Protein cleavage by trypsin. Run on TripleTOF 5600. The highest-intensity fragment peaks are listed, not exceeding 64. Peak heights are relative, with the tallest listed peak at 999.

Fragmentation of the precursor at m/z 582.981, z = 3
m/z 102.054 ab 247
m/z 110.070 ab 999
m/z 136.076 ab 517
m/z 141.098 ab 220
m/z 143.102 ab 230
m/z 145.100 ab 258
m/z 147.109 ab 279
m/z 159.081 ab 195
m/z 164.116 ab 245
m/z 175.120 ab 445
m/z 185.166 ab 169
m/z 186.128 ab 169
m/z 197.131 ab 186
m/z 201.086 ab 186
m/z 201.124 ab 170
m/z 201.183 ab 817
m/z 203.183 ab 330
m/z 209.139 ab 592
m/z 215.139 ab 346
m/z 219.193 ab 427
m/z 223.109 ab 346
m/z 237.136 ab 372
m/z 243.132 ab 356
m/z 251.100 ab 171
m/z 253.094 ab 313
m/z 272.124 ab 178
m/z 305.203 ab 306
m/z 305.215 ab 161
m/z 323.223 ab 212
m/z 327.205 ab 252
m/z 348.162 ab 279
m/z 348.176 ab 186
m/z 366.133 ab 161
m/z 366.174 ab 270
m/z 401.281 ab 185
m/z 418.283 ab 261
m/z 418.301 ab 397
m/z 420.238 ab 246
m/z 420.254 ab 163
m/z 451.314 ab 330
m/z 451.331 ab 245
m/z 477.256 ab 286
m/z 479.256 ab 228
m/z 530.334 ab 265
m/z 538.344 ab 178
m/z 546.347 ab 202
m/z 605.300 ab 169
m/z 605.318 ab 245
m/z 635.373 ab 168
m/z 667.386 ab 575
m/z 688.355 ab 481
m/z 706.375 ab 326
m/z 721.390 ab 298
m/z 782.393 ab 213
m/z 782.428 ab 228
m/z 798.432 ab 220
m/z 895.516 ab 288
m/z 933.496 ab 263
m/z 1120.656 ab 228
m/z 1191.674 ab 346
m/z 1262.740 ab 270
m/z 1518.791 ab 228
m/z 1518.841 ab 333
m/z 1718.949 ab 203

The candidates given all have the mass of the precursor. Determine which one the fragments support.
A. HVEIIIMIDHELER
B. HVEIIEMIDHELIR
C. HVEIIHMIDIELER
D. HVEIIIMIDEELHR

Best fit: B
Ion types: b and y; matched: 4 for A, 10 for B, 4 for C and 4 for D.

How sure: 99%
Peak identities: immonium H at 110.07 | a2 at 209.14 | y5 at 667.39 | y1 at 175.12 | b2 at 237.14 | b6 at 721.39 | y7 at 895.52 | b3-H2O at 348.16 | b3 at 366.17 | y4 at 530.33 | immonium E at 102.05 | b4 at 479.26 | y6 at 782.43 | y3 at 401.28